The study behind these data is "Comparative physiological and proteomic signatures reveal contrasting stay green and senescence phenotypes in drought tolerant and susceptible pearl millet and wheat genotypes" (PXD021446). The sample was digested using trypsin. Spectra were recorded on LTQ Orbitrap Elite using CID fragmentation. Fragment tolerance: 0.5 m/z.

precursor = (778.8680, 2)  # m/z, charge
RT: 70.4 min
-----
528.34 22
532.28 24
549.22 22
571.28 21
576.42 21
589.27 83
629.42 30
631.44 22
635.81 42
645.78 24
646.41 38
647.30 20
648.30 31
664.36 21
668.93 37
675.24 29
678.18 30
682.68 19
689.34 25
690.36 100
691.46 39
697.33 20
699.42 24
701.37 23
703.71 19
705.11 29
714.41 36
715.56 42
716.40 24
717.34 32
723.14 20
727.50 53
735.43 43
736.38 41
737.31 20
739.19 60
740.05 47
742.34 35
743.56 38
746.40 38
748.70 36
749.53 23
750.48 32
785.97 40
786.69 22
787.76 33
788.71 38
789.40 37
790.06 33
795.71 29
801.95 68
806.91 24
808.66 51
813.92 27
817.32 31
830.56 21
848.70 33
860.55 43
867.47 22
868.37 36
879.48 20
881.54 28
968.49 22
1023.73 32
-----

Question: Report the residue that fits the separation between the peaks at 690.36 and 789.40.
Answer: The gap is 99.04, which matches valine (V), residue mass 99.07.

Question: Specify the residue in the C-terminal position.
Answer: That is arginine (R).

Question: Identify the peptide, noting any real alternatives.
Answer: AFVSEYAVTGNDAGR
P(correct): 0.99
Lower-ranked matches: none close

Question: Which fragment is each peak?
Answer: 532.28 y5 | 589.27 y6 | 690.36 y7 | 789.40 y8 | 860.55 y9 | 1023.73 y10 | 743.56 y14²⁺ | 697.33 b6 | 867.47 b8 | 968.49 b9 | 571.28 y6-H2O | 691.46 y7 isotope

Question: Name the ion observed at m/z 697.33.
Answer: Identity of m/z 697.33: b6 - the first 6 residues (AFVSEY), charge 1+.

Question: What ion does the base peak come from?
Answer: Peak at m/z 690.36, assigned y7: the last 7 residues (TGNDAGR), charge 1+.